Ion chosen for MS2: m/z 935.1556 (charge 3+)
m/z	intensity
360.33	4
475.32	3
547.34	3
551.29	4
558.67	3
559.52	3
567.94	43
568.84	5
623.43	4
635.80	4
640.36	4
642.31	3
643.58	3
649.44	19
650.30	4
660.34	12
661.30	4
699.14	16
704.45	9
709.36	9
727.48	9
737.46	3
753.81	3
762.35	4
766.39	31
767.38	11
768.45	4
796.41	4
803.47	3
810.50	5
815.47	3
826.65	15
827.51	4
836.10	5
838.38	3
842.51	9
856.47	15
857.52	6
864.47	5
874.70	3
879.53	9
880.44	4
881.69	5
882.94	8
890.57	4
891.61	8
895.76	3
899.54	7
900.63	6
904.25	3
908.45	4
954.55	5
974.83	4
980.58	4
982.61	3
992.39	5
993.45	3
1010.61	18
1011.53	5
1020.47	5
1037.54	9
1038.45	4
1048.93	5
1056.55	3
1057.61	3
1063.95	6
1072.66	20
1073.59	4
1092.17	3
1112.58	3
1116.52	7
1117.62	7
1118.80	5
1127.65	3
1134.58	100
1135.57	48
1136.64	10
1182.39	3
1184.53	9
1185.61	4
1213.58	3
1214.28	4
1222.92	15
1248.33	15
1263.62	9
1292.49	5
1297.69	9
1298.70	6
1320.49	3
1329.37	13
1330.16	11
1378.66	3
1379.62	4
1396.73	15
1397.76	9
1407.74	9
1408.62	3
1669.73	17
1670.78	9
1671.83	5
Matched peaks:
551.29: y4
709.36: y6
766.39: y7
879.53: y8
980.58: y9
1037.54: y10
1134.58: y11
567.94: y11^2
1263.62: y12
1407.74: y14
704.45: y14^2
753.81: y15^2
810.50: y16^2
1072.66: y21^2
1222.92: y24^2
360.33: b3
475.32: b4
660.34: b6
856.47: b8
1056.55: b10
1184.53: b11
1297.69: b12
649.44: b12^2
1396.73: b13
699.14: b13^2
727.48: b14^2
1669.73: b16
1329.37: b26^2
1020.47: y10-NH3
1117.62: y11-NH3
642.31: b6-H2O
826.65: b16-H2O^2
1010.61: b20-H2O^2
661.30: b6 iso1
767.38: y7 iso1
857.52: b8 iso1
880.44: y8 iso1
1118.80: y11-NH3 iso1
1135.57: y11 iso1
1185.61: b11 iso1
1298.70: b12 iso1
1397.76: b13 iso1
1408.62: y14 iso1
1670.78: b16 iso1
Top hit: LFVN[Deamidated]GQPVAEQLVGSEPGTLGSAQLYK (fairly high, 95%)
Elemental formula: C126H199N31O41
Calculated monoisotopic mass: 2802.4440 Da
Precursor mass error: +0.4 ppm
Explained intensity: 69%
Bond coverage: 18 of 26
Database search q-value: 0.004
Taxon: Pseudomonas putida
Residues the ladder does not order: L1-V3, G5-Q6, P7-V8, A9-E10, S22-A23, Q24-Y26

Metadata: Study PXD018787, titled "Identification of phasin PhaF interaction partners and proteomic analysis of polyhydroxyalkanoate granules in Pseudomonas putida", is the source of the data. Taxonomy: Pseudomonas putida KT2440. Experimental condition: strain: KT2440; material: PHA granules; medium: M63 nitrogen-limited minimal medium with 15 mM sodium octanoate; time: 24 hours; extract: sucrose gradient granule isolation. Protease: trypsin. Instrument: LTQ Orbitrap Velos (fragmentation by CID). Fragment masses are of low resolution, good to about 0.5 m/z.